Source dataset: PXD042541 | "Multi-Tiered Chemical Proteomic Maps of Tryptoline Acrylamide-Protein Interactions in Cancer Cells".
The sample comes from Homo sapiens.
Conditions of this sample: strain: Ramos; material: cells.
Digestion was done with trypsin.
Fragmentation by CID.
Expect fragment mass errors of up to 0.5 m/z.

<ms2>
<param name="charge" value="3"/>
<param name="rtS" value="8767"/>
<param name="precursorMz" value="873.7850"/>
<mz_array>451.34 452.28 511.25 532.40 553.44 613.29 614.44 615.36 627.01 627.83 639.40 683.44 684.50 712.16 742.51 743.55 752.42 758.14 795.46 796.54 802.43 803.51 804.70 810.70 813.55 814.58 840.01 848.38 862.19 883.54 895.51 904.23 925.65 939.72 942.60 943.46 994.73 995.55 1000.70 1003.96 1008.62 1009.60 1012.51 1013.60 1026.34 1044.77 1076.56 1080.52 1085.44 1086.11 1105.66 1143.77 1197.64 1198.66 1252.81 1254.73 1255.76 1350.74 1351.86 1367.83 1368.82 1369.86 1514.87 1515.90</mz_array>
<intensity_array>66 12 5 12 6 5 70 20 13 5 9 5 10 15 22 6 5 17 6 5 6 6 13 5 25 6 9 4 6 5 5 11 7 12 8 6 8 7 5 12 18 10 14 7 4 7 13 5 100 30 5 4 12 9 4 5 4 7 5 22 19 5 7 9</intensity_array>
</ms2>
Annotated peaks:
m/z 451.34: y1
m/z 614.44: y2
m/z 742.51: y3
m/z 813.55: y4
m/z 942.60: y5
m/z 1105.66: y6
m/z 1252.81: y7
m/z 627.01: y7^2
m/z 683.44: y8^2
m/z 712.16: y9^2
m/z 804.70: y11^2
m/z 883.54: b9
m/z 1012.51: b10
m/z 1197.64: b12
m/z 1254.73: b13
m/z 1367.83: b14
m/z 684.50: b14^2
m/z 1514.87: b15
m/z 758.14: b15^2
m/z 904.23: b17^2
m/z 939.72: b18^2
m/z 1003.96: b19^2
m/z 1085.44: b20^2
m/z 752.42: b8-H2O
m/z 1350.74: b14-NH3
m/z 994.73: b19-H2O^2
m/z 615.36: y2 M+1
m/z 743.55: y3 M+1
m/z 814.58: y4 M+1
m/z 943.46: y5 M+1
m/z 1013.60: b10 M+1
m/z 1198.66: b12 M+1
m/z 1255.76: b13 M+1
m/z 1351.86: b14-NH3 M+1
m/z 1368.82: b14 M+1
Shortlist:
1. NGPSLTEALENAGIFYEAQYK[TMTpro] | 99%
Precursor error: +5.4 ppm | Intensity explained: 71% | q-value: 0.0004